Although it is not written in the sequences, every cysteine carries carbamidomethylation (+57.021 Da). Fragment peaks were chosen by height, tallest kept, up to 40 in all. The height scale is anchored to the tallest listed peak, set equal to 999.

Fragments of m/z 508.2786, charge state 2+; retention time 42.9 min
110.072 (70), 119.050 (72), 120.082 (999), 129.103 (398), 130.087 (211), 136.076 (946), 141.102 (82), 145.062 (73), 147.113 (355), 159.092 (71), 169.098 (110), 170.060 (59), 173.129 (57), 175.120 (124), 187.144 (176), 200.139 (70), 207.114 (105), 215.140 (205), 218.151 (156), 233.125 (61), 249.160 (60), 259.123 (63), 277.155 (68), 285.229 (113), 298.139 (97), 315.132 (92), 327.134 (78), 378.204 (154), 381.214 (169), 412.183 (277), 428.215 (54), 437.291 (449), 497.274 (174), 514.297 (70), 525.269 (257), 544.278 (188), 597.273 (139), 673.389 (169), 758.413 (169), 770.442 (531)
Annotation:
147.113: y1
218.151: y2
381.214: y3
544.278: y4
758.413: y6
145.062: b2
129.103: y1-H2O
130.087: y1-NH3
200.139: y2-H2O
378.204: internal TLY
136.076: imm. Y
Suggested sequence: SGITLYYAK - firm
Molecular formula: C48H74N10O14
Mass error: +4.0 ppm
Explained intensity: 37%
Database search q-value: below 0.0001
Protein match: 23S rRNA (Guanosine(2251)-2'-O)-methyltransferase RlmB (rlmB, A0A0B7GUS9)
Protein positions: 23-31
Residues whose order the peaks leave open: S1-G2, T4-L5

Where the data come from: Recorded for this sample: material: cell pellet. Digestion enzyme: trypsin. Mass spectrometer: Q Exactive.